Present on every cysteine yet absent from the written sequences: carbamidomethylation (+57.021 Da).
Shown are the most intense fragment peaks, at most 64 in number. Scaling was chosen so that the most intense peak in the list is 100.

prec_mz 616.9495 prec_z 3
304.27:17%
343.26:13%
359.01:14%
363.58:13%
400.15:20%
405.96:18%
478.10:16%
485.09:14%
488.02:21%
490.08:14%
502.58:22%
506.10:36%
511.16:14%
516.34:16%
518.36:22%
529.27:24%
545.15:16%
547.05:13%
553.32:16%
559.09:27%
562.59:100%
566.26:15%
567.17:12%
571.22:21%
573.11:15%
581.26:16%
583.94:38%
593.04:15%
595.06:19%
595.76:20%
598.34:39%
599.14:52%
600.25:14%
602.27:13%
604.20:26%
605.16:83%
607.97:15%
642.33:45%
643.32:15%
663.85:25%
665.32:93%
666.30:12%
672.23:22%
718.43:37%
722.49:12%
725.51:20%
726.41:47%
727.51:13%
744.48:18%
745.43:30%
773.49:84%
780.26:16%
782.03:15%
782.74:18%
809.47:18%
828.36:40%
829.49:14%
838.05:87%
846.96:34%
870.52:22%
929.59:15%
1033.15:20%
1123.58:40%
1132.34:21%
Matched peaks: y4 = 518.36 | y5 = 665.32 | y6 = 828.36 | y7 = 929.59 | y8^2 = 529.27 | y11^2 = 672.23 | y14^2 = 846.96 | b4 = 343.26 | b5 = 506.10 | b10^2 = 511.16 | b11^2 = 593.04 | b6-18 = 545.15 | b11-18^2 = 583.94 | y6 isotope = 829.49
Leading candidate: GVEGYGNDQTYFEEIK (confidence 99%)
Modified residues: none | Calculated mass: 1847.8214 Da | Mass error: +2.9 ppm | Matched intensity: 23% | Bonds covered: 8 of 15 | Protein match: Transcription elongation factor SPT6 (SUPT6H, Q7KZ85) | Position in protein: 675-690 | Species: Homo sapiens | Measured neutral mass: 1847.827 Da

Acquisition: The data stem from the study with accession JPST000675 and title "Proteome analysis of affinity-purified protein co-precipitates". The analysed material came from Homo sapiens. Sample details: strain: HEK293T; material: nucleosome/chromatin fraction; extract: affinity purification. The proteins underwent trypsin digestion. The fragment scans are low resolution (about ±0.5 m/z).